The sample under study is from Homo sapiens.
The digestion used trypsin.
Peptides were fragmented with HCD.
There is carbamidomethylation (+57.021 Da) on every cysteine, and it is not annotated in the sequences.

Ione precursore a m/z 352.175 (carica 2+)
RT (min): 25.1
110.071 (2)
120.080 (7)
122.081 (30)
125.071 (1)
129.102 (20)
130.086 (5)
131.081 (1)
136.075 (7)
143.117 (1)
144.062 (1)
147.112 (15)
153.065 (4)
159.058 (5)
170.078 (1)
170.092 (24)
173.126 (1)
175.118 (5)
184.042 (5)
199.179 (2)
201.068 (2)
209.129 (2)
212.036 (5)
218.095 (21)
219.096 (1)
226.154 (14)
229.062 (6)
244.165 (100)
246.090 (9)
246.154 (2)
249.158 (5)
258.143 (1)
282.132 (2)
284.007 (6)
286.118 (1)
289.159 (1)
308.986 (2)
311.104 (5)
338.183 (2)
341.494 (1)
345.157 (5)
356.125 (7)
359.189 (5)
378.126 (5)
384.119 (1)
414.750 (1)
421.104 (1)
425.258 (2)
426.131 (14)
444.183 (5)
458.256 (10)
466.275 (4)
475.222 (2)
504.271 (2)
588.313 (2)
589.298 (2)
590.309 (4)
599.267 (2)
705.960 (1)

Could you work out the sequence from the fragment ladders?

The precursor is at m/z 352.175, its charge is 2+, and its neutral mass is 702.335 Da.

y ladder, starting at 19.018 for water plus a proton, read from the C-terminus:
y1 147.112: +128.094 = K
y2 244.165: +97.053 = P
y3 359.189: +115.024 = D
y4 458.256: +99.067 = V
y5 589.298: +131.042 = M
The last y ion falls 114.04 short of MH+, which corresponds to N

b-ion ladder, read starting at the N-terminus, from a single proton (1.007):
b2 246.090: +245.083 = tentatively M + N, order unknown
b3 345.157: +99.067 = V
Delta (MH+ - H2O - last b): 340.18 = residues left unassigned

Sequence matched: NMVDPK (theoretical mass 702.337 Da).

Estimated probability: 0.98
Fragment matches:
244.165  y2
218.095  a2
129.102  y1-H2O
147.112  y1
226.154  y2-H2O
458.256  y4
246.090  b2
229.062  b2-NH3
345.157  b3
359.189  y3
130.086  y1-NH3
589.298  y5
219.096  a2 isotope